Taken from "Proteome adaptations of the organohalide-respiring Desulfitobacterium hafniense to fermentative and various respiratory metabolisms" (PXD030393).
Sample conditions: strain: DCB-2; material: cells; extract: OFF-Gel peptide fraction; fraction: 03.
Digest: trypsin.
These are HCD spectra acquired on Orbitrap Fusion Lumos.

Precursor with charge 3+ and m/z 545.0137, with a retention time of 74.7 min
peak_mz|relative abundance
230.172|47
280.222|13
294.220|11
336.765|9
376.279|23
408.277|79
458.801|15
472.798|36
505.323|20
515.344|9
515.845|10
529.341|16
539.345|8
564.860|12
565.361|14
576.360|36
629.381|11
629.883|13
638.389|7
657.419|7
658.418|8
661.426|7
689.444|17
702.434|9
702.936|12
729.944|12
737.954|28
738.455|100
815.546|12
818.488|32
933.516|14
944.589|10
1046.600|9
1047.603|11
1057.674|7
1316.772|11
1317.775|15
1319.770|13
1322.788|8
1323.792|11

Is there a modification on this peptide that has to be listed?
Yes. Present: a TMT 6/10/11-plex tag on the N-terminus, a TMT 6/10/11-plex tag on K1 and a TMT 6/10/11-plex tag on K8.

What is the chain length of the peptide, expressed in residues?
It has 8 residues.

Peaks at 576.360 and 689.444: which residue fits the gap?
A gap of 113.084 fits leucine or isoleucine (L/I), residue mass 113.084.

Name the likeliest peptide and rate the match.
[+229.1629]-K[+229.1629]IDELAEK[+229.1629]
Confidence in the match: 99%

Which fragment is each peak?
[(230.172, "cleaved tag"), (294.220, "b1++"), (376.279, "y1+"), (408.277, "b3++"), (472.798, "b4++"), (505.323, "y2+"), (529.341, "b5++"), (564.860, "b6++"), (565.361, "b6++ isotope"), (576.360, "y3+"), (629.381, "b7++"), (629.883, "b7++ isotope"), (689.444, "y4+"), (815.546, "b3+"), (818.488, "y5+"), (933.516, "y6+"), (944.589, "b4+"), (1046.600, "y7+"), (1047.603, "y7+ isotope"), (1057.674, "b5+")]

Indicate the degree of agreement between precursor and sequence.
Theoretical m/z = 545.0095, thus error = +7.7 ppm.

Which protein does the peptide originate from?
Probable cell division protein WhiA (whiA, B8FXW4), residues 298 to 305.

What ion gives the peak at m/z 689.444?
Peak at m/z 689.444, assigned y4+: the last 4 residues (LAEK), charge 1+.

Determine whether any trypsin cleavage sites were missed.
No cut occurred after K1, so the count is 1.